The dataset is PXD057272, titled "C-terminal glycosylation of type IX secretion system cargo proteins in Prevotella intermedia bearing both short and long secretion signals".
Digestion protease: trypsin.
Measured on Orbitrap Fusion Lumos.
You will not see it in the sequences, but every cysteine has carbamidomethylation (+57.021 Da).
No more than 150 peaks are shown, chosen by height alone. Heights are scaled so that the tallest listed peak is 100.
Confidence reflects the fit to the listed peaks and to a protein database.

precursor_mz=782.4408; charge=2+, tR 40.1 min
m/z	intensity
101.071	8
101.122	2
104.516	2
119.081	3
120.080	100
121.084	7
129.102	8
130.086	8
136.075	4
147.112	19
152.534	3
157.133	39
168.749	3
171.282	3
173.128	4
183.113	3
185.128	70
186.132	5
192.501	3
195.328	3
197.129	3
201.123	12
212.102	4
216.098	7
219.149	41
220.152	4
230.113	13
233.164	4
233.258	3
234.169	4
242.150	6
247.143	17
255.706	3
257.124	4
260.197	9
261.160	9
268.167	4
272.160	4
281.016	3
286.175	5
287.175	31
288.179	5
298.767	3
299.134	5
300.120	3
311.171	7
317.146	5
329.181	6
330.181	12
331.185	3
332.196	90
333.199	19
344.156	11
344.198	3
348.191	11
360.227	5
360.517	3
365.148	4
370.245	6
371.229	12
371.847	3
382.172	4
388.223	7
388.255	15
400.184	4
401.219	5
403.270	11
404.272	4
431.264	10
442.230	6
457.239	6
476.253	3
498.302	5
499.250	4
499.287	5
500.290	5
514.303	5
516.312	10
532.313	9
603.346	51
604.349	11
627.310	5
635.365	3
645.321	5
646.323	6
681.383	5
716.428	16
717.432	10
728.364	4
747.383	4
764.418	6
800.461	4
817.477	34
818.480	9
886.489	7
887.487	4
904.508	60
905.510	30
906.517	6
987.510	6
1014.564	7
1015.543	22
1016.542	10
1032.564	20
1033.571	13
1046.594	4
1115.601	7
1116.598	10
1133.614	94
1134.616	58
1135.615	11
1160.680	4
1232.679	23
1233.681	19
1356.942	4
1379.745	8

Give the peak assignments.
147.112 is y1 | 260.197 is y2 | 388.255 is y3 | 516.312 is y4 | 603.346 is y5 | 716.428 is y6 | 817.477 is y7 | 904.508 is y8 | 1032.564 is y9 | 1133.614 is y10 | 1232.679 is y11 | 1379.745 is y12 | 185.128 is b2 | 332.196 is b3 | 431.264 is b4 | 532.313 is b5 | 129.102 is y1-H2O | 130.086 is y1-NH3 | 370.245 is y3-H2O | 371.229 is y3-NH3 | 498.302 is y4-H2O | 499.287 is y4-NH3 | 886.489 is y8-H2O | 1014.564 is y9-H2O | 1015.543 is y9-NH3 | 1115.601 is y10-H2O | 1116.598 is y10-NH3 | 514.303 is b5-H2O | 157.133 is a2 | 403.270 is a4 | 173.128 is internal VT-CO | 183.113 is internal VT-H2O | 201.123 is internal VT | 212.102 is internal TQ-H2O | 216.098 is internal QS | 219.149 is internal FV-CO | 230.113 is internal TQ | 233.164 is internal LF-CO | 242.150 is internal QI | 247.143 is internal FV | 257.124 is internal QQ | 261.160 is internal LF | 299.134 is internal TQS-H2O | 311.171 is internal VTQ-H2O | 317.146 is internal TQS | 329.181 is internal VTQ | 330.181 is internal FVT-H2O | 344.156 is internal SQQ | 348.191 is internal FVT | 360.227 is internal LFV | 457.239 is internal LSQQ | 476.253 is internal FVTQ | 101.071 is immonium Q | 120.080 is immonium F | 121.084 is immonium F 13C | 186.132 is b2 13C | 220.152 is internal FV-CO 13C | 331.185 is internal FVT-H2O 13C | 333.199 is b3 13C | 404.272 is a4 13C | 604.349 is y5 13C | 717.432 is y6 13C | 818.480 is y7 13C | 887.487 is y8-H2O 13C | 905.510 is y8 13C | 906.517 is y8 13C2 | 1016.542 is y9-NH3 13C | 1033.571 is y9 13C | 1134.616 is y10 13C | 1135.615 is y10 13C2 | 1233.681 is y11 13C

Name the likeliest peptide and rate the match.
ALFVTQSTLSQQIK 0.99